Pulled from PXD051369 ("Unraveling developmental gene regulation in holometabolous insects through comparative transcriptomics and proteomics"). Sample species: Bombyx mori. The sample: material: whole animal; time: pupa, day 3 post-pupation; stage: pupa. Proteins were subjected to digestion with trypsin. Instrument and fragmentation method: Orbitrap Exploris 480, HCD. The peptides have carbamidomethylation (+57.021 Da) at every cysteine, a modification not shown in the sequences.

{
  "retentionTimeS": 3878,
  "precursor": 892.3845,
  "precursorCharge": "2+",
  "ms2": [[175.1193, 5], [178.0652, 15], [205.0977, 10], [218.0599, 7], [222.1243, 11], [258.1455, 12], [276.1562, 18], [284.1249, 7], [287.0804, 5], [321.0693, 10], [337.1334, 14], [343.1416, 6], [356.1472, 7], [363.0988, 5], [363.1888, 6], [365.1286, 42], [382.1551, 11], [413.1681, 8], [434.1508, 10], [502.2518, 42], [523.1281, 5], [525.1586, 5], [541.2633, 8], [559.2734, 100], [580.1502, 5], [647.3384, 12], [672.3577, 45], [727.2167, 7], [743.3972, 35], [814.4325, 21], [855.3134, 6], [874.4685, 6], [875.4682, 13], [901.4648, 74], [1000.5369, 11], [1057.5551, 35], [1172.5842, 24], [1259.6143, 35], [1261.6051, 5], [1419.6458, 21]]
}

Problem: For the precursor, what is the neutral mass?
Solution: 1782.754 Da. Working: subtract the proton mass 1.00728 from the m/z, then multiply by 2.

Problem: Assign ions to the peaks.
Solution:
276.1562 → y2
502.2518 → y4
559.2734 → y5
672.3577 → y6
743.3972 → y7
814.4325 → y8
901.4648 → y9
1000.5369 → y10
1057.5551 → y11
1172.5842 → y12
1259.6143 → y13
1419.6458 → y14
205.0977 → b2
365.1286 → b3
525.1586 → b4
727.2167 → b6
258.1455 → y2-18
541.2633 → y5-18
337.1334 → a3
218.0599 → int. GC
284.1249 → int. GPE
321.0693 → int. CC
356.1472 → int. PEE
363.0988 → int. CSD
413.1681 → int. GPEE
523.1281 → int. CCSD

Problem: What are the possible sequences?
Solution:
1. FGCCSDGVSAALGPEEK	99%

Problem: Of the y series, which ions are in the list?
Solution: y2, y4, y5, y6, y7, y8, y9, y10, y11, y12, y13 and y14.

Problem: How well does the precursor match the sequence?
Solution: Theoretical m/z = 892.3849, thus error = -0.5 ppm.

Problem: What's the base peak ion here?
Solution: Identity of m/z 559.2734: y5 - the last 5 residues (GPEEK), charge 1+.

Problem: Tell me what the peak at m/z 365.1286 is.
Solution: The peak at m/z 365.1286 belongs to b3, i.e. the first 3 residues (FGC), charge 1+.